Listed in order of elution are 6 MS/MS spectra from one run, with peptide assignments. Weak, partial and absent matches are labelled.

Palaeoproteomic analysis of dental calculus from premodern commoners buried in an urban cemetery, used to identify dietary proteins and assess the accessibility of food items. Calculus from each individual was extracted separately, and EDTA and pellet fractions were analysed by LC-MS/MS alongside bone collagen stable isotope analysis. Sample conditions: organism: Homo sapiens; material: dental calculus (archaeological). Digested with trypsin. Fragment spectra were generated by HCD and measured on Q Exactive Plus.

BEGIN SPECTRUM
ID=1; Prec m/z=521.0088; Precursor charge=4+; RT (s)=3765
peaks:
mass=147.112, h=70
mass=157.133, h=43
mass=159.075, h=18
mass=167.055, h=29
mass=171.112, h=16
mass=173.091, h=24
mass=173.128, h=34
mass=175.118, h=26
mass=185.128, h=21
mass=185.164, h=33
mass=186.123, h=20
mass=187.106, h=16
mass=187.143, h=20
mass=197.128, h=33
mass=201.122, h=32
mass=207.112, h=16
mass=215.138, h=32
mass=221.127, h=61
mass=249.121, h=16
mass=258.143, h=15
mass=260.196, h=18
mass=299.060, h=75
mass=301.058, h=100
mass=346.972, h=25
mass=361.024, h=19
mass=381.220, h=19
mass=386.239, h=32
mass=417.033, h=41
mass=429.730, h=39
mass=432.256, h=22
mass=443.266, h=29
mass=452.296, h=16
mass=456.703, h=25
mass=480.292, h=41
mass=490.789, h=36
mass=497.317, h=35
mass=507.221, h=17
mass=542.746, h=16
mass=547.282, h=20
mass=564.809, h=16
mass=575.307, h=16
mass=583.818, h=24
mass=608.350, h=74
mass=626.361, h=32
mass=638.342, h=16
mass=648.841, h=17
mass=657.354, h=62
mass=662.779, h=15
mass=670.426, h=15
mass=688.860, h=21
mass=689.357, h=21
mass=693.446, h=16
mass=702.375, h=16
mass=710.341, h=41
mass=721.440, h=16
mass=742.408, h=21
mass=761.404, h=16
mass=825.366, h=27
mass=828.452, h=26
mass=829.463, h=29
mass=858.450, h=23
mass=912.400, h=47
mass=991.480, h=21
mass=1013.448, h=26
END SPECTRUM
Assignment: Q[Deamidated]IRVQIEEATSDYDREK
Conf.: 45%
Not ruled out: QIRVQ[Deamidated]IEEATSDYDREK 45%
Fragment ions, assuming the first: 147.112 = y1, 215.138 = a2, 258.143 = y2-H2O, 381.220 = b3-H2O, 432.256 = y3, 456.703 = y7++, 480.292 = b4-H2O, 497.317 = int. IRVQ, 507.221 = y8++, 542.746 = y9++, 547.282 = y4, 608.350 = b5-H2O, 626.361 = b5, 662.779 = y11-H2O++, 710.341 = y5, 721.440 = b6-H2O, 825.366 = y6, 912.400 = y7, 1013.448 = y8

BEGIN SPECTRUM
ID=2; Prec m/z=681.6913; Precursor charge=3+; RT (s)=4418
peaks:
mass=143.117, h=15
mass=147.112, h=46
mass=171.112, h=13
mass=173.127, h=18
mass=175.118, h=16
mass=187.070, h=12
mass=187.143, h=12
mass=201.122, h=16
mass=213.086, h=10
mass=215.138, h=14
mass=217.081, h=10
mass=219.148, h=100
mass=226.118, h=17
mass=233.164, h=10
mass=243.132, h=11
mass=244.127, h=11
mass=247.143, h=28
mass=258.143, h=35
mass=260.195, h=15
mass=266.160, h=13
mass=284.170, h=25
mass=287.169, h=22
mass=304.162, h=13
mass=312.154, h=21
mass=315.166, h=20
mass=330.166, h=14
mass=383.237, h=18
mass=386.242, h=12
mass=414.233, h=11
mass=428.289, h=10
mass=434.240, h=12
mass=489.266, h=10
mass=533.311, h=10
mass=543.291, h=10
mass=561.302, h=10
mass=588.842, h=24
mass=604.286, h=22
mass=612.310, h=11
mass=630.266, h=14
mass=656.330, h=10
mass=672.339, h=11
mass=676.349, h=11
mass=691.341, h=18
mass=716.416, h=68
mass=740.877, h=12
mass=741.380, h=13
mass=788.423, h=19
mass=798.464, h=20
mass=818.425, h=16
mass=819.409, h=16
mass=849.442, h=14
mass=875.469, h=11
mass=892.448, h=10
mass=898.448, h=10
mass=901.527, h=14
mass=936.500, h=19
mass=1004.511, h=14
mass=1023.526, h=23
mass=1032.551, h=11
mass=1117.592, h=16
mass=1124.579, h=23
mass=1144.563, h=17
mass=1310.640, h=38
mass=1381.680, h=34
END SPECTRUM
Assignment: VFGSGLVAGETSGYPHVVHK isolated at M+2
Conf.: 99%
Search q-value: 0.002
Fragment ions: 143.117 = int. GL-CO, 147.112 = y1, 171.112 = int. GL, 187.070 = int. GE, 219.148 = a2, 247.143 = b2, 258.143 = int. SGL, 266.160 = y2-H2O, 284.170 = y2, 304.162 = b3, 315.166 = int. GSGL, 383.237 = y3, 543.291 = b6-H2O, 561.302 = b6, 691.341 = y13++, 716.416 = y6, 740.877 = y14++, 741.380 = y14++ isotope, 788.423 = b9, 936.500 = y8, 1023.526 = y9, 1124.579 = y10, 1144.563 = b13-H2O, 1310.640 = y12, 1381.680 = y13

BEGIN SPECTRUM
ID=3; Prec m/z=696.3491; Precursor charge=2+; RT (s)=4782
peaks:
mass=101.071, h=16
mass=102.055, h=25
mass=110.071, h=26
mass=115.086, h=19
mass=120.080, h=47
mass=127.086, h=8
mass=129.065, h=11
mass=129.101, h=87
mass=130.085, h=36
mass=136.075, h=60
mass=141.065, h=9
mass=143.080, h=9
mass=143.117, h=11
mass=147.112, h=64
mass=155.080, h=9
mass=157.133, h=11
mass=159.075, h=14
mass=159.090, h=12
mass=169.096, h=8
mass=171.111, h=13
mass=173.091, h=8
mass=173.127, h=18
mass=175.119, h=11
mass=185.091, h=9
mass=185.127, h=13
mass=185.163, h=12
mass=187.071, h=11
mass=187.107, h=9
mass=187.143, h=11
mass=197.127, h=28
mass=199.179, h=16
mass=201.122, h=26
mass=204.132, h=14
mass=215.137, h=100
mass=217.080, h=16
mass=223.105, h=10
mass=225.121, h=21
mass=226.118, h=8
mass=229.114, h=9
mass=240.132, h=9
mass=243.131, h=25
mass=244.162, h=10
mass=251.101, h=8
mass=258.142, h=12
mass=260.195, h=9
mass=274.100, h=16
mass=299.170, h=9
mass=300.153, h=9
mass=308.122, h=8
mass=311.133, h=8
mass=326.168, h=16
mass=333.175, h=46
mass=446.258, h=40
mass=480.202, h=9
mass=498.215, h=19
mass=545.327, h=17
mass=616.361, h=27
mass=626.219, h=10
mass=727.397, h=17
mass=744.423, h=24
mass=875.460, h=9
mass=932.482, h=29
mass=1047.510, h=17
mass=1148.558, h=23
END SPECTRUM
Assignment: ELTDGMQAVIGEK isolated at M+1
Conf.: 99%
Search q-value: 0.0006
Fragment ions: 101.071 = imm(Q), 102.055 = a1, 129.101 = y1-H2O, 130.085 = y1-NH3, 143.117 = int. AV-CO, 147.112 = y1, 159.075 = int. GE-CO, 171.111 = int. AV, 187.071 = int. GE, 215.137 = a2, 217.080 = int. TD, 225.121 = b2-H2O, 243.131 = b2, 258.142 = y2-H2O, 274.100 = int. TDG, 299.170 = int. QAV, 300.153 = int. IGE, 326.168 = b3-H2O, 333.175 = y3, 446.258 = y4, 498.215 = b5-H2O, 545.327 = y5, 616.361 = y6, 727.397 = y7-NH3, 744.423 = y7, 875.460 = y8, 932.482 = y9, 1047.510 = y10, 1148.558 = y11

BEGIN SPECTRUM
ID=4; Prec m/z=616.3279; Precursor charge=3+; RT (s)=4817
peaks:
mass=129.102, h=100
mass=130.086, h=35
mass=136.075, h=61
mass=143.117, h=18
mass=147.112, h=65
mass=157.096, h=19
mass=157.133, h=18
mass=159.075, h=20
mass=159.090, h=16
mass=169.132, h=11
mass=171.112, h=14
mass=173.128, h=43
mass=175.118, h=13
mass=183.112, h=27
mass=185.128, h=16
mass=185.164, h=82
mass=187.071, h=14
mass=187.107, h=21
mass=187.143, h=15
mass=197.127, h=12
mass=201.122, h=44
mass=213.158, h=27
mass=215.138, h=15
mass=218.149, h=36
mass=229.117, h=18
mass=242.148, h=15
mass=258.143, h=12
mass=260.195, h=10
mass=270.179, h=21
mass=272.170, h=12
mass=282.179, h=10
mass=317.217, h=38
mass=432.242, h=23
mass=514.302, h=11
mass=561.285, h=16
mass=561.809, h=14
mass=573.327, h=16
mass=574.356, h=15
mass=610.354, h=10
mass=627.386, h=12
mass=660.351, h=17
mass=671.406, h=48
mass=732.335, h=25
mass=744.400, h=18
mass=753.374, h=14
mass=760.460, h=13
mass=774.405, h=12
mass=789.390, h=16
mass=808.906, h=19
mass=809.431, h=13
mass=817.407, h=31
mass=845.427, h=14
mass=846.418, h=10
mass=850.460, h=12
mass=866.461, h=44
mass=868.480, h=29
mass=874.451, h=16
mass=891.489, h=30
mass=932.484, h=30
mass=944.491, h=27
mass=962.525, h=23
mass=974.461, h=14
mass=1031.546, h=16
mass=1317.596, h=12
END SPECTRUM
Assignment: VLQFRGQDIEVEDVAK isolated at M+1
Conf.: 99%
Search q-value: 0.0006
Fragment ions: 129.102 = y1-H2O, 130.086 = y1-NH3, 147.112 = y1, 185.164 = a2, 201.122 = y2-NH3, 213.158 = b2, 218.149 = y2, 317.217 = y3, 432.242 = y4, 561.285 = y5, 660.351 = y6, 753.374 = y13++, 789.390 = y7, 817.407 = y14++, 944.491 = b8

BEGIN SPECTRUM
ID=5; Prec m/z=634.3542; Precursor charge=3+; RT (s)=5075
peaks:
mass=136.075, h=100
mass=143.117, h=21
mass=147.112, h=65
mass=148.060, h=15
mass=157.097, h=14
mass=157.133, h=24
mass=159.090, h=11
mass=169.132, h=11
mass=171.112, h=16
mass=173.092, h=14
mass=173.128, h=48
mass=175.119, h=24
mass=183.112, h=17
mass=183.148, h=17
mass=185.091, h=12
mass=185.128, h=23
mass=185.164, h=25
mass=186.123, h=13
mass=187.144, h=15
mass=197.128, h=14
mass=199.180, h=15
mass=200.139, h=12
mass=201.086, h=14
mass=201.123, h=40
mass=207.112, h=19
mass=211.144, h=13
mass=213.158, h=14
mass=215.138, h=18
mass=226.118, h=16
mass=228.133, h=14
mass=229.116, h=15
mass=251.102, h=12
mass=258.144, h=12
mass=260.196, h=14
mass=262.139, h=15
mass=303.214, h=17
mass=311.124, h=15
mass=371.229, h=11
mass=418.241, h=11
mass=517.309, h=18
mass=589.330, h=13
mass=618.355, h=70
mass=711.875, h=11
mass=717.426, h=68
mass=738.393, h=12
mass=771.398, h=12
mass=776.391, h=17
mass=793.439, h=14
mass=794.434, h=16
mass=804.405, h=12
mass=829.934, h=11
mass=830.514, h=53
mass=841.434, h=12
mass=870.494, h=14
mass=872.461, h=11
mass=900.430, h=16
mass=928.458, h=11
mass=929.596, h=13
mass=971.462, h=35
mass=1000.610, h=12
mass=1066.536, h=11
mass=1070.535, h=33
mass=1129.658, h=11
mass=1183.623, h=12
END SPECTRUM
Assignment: LKEGDEVEAVIVTVDRK isolated at M+1
Conf.: 99%
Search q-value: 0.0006
Fragment ions: 147.112 = y1, 303.214 = y2, 371.229 = b3, 418.241 = y3, 517.309 = y4, 618.355 = y5, 717.426 = y6, 771.398 = b7, 829.934 = y15++, 830.514 = y7, 900.430 = b8, 971.462 = b9, 1000.610 = y9, 1070.535 = b10, 1129.658 = y10, 1183.623 = b11

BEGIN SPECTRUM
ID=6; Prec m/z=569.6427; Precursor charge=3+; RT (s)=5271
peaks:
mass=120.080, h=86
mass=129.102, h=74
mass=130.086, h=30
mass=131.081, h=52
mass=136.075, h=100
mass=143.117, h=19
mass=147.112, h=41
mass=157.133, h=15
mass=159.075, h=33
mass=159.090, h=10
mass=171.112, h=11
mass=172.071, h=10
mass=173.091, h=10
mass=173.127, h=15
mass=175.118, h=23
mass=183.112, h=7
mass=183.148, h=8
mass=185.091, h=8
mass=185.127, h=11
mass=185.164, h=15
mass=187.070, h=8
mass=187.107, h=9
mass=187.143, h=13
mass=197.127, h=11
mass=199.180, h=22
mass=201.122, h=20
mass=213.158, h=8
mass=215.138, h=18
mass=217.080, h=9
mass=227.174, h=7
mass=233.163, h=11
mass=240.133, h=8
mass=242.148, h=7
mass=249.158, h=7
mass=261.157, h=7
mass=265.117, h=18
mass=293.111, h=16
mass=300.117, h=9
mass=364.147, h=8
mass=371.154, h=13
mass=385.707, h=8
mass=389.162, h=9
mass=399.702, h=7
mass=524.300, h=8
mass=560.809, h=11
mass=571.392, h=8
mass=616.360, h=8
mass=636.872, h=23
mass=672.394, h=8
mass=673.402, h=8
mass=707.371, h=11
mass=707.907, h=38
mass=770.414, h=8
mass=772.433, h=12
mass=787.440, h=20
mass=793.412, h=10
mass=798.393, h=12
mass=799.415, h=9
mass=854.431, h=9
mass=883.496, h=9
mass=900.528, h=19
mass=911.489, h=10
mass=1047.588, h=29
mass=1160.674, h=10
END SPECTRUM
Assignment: SAN[Deamidated]TTAIFINQLREK
Conf.: 70%
Not ruled out: SANTTAIFINQLREK isolated at M+1 20%
Fragment ions, assuming the first: 120.080 = imm(F), 129.102 = y1-H2O, 130.086 = y1-NH3, 131.081 = a2, 147.112 = y1, 159.075 = b2, 385.707 = y6-NH3++, 389.162 = int. AN[Deamidated]TT, 524.300 = y8++, 616.360 = y10++, 673.402 = y5, 707.371 = b13-H2O++, 770.414 = y6-NH3, 787.440 = y6, 883.496 = y7-NH3, 900.528 = y7, 1047.588 = y8, 1160.674 = y9